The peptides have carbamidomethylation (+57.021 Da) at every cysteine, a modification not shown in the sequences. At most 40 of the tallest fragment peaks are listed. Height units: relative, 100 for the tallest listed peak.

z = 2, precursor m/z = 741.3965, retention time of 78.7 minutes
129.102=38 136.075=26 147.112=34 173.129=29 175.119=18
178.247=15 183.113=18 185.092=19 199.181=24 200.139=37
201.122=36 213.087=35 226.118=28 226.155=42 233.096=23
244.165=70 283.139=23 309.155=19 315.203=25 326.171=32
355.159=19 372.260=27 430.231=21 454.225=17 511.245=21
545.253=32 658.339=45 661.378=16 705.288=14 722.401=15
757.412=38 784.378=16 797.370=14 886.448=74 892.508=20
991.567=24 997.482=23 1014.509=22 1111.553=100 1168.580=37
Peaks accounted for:
mz,ion
147.112,y1+
244.165,y2+
315.203,y3+
430.231,y4+
545.253,y5+
658.339,y6+
757.412,y7+
886.448,y8+
1014.509,y9+
1111.553,y10+
1168.580,y11+
201.122,b2+
129.102,y1-H2O+
226.155,y2-H2O+
997.482,y9-NH3+
183.113,b2-H2O+
173.129,a2+
226.118,internal PQ
283.139,internal GPQ
355.159,internal PQE
454.225,internal PQEV
Proposed peptide: ISLGPQEVIDDAPK (near certain)
Mods: none; Chemical formula: C65H108N16O23; Calculated monoisotopic mass: 1480.7773 Da; Share of listed intensity explained: 65%; Bond coverage: 12 of 13; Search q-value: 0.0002; Measured neutral mass: 1480.778 Da; Residues the ladder does not order: I1-S2

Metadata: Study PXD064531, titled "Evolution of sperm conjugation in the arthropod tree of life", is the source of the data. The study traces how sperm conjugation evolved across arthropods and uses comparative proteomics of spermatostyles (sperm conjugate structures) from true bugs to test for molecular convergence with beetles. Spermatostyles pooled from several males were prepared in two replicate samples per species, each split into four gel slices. The sample: organism: Cuerna striata; material: spermatostyles (pooled from several males); extract: SDS-PAGE gel slice, in-gel tryptic digest; fraction: gel slice 3. Proteins were cut into peptides with trypsin. Instrument | Orbitrap Fusion Lumos.